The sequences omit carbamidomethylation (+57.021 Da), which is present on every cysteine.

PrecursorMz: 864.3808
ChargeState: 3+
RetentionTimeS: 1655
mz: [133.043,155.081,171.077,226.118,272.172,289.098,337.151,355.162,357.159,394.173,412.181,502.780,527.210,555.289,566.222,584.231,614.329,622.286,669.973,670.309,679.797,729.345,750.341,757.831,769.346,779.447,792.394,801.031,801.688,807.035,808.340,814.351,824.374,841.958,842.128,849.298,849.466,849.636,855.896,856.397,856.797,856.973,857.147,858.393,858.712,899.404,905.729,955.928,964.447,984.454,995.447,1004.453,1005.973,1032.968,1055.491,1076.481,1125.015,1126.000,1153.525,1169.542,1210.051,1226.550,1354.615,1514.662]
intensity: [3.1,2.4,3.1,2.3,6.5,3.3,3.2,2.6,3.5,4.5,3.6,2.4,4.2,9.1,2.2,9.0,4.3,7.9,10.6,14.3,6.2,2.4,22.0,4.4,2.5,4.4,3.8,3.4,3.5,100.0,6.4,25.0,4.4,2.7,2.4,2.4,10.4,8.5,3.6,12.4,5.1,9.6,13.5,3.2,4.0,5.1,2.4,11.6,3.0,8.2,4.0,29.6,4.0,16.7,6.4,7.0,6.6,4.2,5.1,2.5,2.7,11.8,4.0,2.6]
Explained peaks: 272.172 (y2 +PR); 614.329 (y6); 729.345 (y7 +D); 622.286 (y12 2+); 679.797 (y13 2+ +D); 814.351 (y16 2+ +PGD); 899.404 (y18 2+ +GI); 955.928 (y19 2+ +P(ox)); 1004.453 (y20 2+ +P); 1032.968 (y21 2+ +G); 1076.481 (y22 2+ +S); 1125.015 (y23 2+ +P); 1153.525 (y24 2+ +G); 769.346 (y24 3+); 1210.051 (y25 2+ +P(ox)); 807.035 (y25 3+); 527.210 (b6); 584.231 (b7 +G); 964.447 (b11); 1226.550 (y12-NH3); 995.447 (y20-H2O 2+); 566.222 (b7-H2O); 858.712 (precursor-NH3 3+); 355.162 (int P(ox)GPS); 412.181 (int P(ox)GPSG)
Best hit: GDP(ox)GPSGPP(ox)GIPGDDGERGDDGEVGPR, probability 0.85; other, probability 0.15
Modified residues: oxidation on P3 and oxidation on P9 | Molecular formula: C104H159N33O45 | Calculated monoisotopic mass: 2590.1168 Da | Intensity explained: 56% | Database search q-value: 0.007 | Species: Mus musculus | Precursor neutral mass: 2590.121 Da

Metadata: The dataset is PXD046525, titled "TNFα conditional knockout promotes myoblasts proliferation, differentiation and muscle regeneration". The analysed material came from Mus musculus. Experimental condition: material: primary myoblasts; genotype: floxed control (Tnf flox); time: 2 days differentiation; extract: nuclear protein fraction. Protease: trypsin. Precursors were fragmented using HCD; instrument: Orbitrap Exploris 480.